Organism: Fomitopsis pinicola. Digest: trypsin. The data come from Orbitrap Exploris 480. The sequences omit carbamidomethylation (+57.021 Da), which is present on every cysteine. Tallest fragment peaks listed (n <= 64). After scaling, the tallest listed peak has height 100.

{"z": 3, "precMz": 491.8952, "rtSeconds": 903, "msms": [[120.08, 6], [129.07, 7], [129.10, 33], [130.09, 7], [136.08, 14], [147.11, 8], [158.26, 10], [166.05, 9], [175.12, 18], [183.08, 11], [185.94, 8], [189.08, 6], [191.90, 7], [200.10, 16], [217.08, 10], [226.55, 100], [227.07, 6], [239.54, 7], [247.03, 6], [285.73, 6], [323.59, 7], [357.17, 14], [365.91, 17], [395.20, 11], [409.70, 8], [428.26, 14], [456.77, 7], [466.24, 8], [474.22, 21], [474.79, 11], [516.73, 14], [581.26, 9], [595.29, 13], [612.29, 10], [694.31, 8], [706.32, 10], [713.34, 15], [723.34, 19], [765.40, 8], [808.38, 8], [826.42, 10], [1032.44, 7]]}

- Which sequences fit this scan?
  AQLEDGHQEAGYR (confidence 0.99)

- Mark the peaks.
  - 175.12: y1
- 395.20: y3
- 466.24: y4
- 595.29: y5
- 723.34: y6
- 1032.44: y9
- 516.73: y9(2+)
- 581.26: y10(2+)
- 200.10: b2
- 706.32: y6-NH3
- 183.08: b2-NH3
- 136.08: imm. Y